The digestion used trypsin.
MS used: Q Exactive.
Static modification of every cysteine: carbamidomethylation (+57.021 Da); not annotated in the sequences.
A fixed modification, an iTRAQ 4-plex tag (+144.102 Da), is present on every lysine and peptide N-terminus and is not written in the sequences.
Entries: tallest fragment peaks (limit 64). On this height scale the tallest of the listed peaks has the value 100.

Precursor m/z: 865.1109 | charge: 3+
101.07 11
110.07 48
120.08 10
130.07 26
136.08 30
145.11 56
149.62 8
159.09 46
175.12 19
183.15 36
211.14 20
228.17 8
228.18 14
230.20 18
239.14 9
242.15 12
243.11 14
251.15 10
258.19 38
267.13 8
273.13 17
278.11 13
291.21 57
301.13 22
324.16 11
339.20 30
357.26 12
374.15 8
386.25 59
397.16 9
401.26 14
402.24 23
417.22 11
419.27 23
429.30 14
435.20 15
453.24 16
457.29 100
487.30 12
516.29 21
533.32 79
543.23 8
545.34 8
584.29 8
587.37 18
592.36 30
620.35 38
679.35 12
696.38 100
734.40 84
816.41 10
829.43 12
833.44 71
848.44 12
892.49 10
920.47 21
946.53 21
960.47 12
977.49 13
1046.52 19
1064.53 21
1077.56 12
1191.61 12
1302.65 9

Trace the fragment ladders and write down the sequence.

The neutral mass is 2592.311 Da for the 3+ precursor at m/z 865.1109.

The y series is read from the C-terminus and starts from water plus a proton (19.018):
y1 291.21: +272.19 = K(+144.10)
y2 419.27: +128.06 = Q
y3 533.32: +114.05 = N
y4 696.38: +163.06 = Y
y5 833.44: +137.06 = H
y6 946.53: +113.09 = L/I
y7 1077.56: +131.03 = M
y8 1191.61: +114.05 = N
Last y ion to MH+: 1401.71 = residues left unassigned

b series, read from the N-terminus, beginning at a proton (1.007):
b1 258.19: +257.18 = L/I with the terminal +144.10
b2 386.25: +128.06 = Q
b3 457.29: +71.04 = A
b4 620.35: +163.06 = Y
b5 734.40: +114.05 = N
b6 920.47: +186.07 = W
b7 977.49: +57.02 = G
b8 1064.53: +87.04 = S

Given the precursor mass, the b ion at 1064.53 and the y ion at 1191.61 break bonds that are 338.19 apart: residues left unassigned

Combined: LQAYNWGS[gap 338.19]NMLHYNQK. These steps give only the mass of each gap. I and L are not distinguished.

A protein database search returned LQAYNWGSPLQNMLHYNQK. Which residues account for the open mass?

- PLQ: calculated 338.195, observed 338.19
Its calculated mass is 2592.315 Da, and the precursor gives 2592.311.

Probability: 99%
Peaks accounted for: 101.07 = imm. Q; 110.07 = imm. H; 136.08 = imm. Y; 145.11 = whole tag; 159.09 = imm. W; 183.15 = internal-PL-CO; 211.14 = internal-PL; 230.20 = a(1); 242.15 = internal-LQ; 243.11 = internal-QN; 251.15 = internal-LH; 258.19 = b(1); 273.13 = internal-NW-CO; 278.11 = internal-YN; 291.21 = y(1); 301.13 = internal-NW; 339.20 = internal-PLQ; 374.15 = internal-QNM; 386.25 = b(2); 401.26 = y(2)-H2O; 402.24 = y(2)-NH3; 417.22 = y(5)++; 419.27 = y(2); 429.30 = a(3); 453.24 = internal-PLQN; 457.29 = b(3); 516.29 = y(3)-NH3; 533.32 = y(3); 543.23 = internal-HYNQ; 584.29 = internal-PLQNM; 592.36 = a(4); 620.35 = b(4); 679.35 = y(4)-NH3; 696.38 = y(4); 734.40 = b(5); 816.41 = y(5)-NH3; 833.44 = y(5); 892.49 = a(6); 920.47 = b(6); 946.53 = y(6); 960.47 = b(7)-NH3; 977.49 = b(7); 1046.52 = b(8)-H2O; 1064.53 = b(8); 1077.56 = y(7); 1191.61 = y(8); 1302.65 = y(9)-NH3